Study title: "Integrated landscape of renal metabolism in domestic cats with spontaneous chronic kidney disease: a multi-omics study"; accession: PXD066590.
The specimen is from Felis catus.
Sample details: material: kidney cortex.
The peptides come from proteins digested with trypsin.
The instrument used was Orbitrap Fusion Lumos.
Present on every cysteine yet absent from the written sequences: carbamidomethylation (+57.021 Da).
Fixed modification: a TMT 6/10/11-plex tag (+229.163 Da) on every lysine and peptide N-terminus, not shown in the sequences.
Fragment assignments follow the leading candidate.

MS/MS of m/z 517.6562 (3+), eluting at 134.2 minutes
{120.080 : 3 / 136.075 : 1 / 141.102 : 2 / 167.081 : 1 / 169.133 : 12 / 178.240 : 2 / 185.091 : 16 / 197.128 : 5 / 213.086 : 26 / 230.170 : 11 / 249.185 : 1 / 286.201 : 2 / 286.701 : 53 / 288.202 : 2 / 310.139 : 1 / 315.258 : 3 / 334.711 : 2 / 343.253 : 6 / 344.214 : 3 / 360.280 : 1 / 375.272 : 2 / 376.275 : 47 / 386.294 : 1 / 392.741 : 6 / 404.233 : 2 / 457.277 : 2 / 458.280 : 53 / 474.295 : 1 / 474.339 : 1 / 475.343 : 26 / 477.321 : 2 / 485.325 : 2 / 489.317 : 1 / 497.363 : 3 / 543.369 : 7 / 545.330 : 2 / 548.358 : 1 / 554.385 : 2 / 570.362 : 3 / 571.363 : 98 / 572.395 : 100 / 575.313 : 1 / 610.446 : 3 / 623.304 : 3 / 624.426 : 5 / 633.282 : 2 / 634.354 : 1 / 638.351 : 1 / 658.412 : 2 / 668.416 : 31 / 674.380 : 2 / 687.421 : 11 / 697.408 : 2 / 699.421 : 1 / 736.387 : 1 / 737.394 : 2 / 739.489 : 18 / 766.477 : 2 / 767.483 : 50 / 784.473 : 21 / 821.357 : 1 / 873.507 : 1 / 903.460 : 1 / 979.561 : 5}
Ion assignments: y1 +K at 376.28, y2 +V at 475.34, y3 +P at 572.40, y3(2+) at 286.70, y4 +D at 687.42, y4(2+) at 344.21, y5 +P at 784.47, y5(2+) at 392.74, b1 +L at 343.25, b2 +D at 458.28, b3 +I at 571.36, b4 +P at 668.42, b5 +V at 767.48, b7 +PD at 979.56, y3-H2O at 554.39, a1 at 315.26, a3 at 543.37, a5 at 739.49, internal-PV-CO at 169.13, internal-PD-CO at 185.09, internal-PV at 197.13, internal-PD at 213.09, internal-PDP at 310.14, tag ion at 230.17
Interpretation: LDIPVPDPVK (99%)
Modifications: only the fixed ones | Elemental formula: C67[13C]8H125N13[15N]2O19 | Matched intensity: 90% | Protein match: Proteasome activator complex subunit 1 (PSME1, A0ABI7ZZE2) | Position in protein: 61-70 | Organism: Felis catus | Neutral mass: 1549.947 Da | Cleavage: one end was not made by the enzyme | Residues the ladder does not order: none